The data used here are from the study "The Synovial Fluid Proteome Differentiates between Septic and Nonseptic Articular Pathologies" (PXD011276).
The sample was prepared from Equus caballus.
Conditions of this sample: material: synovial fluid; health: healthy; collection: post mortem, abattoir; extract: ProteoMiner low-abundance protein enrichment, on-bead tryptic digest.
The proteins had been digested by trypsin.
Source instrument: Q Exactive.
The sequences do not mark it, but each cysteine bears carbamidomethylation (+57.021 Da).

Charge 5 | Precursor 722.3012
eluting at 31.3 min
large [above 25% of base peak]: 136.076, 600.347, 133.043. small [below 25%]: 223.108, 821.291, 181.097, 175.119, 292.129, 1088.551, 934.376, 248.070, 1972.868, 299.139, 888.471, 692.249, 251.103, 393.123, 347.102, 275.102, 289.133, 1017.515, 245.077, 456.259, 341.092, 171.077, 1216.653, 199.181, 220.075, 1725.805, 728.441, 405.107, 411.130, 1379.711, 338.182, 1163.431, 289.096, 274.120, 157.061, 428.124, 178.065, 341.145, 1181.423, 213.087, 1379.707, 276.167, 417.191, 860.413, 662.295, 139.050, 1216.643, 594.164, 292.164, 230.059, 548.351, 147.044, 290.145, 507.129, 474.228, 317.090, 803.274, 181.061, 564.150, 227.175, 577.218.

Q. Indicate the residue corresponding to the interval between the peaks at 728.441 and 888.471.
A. For a gap of 160.030, the match is cysteine (C) with carbamidomethylation, with residue mass 160.031.

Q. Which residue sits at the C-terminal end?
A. R = arginine.

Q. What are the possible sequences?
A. KCQCDELCSYYQSCCADYQAECKPQVTR
Probability: 0.90

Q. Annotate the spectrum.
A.
175.119  y1 +R
276.167  y2 +T
600.347  y5 +PQV
728.441  y6 +K
888.471  y7 +C
1017.515  y8 +E
1088.551  y9 +A
289.133  b2 +KC
417.191  b3 +Q
577.218  b4 +C
692.249  b5 +D
821.291  b6 +E
934.376  b7 +L
292.164  y5-NH3 2+
803.274  b6-H2O
1163.431  b9-H2O
220.075  int. CS-CO
223.108  int. SY-CO
230.059  int. CS-H2O
245.077  int. DE
248.070  int. CS
251.103  int. SY
274.120  int. LC
289.096  int. CQ
292.129  int. YQ
347.102  int. CAD
393.123  int. CSY-H2O
405.107  int. CDE
411.130  int. CSY
507.129  int. CCAD
564.150  int. CQCD
133.043  imm C(cam)
136.076  imm Y

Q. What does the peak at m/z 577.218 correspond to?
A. You are looking at b4 at m/z 577.218, which corresponds to the first 4 residues (KCQC), charge 1+.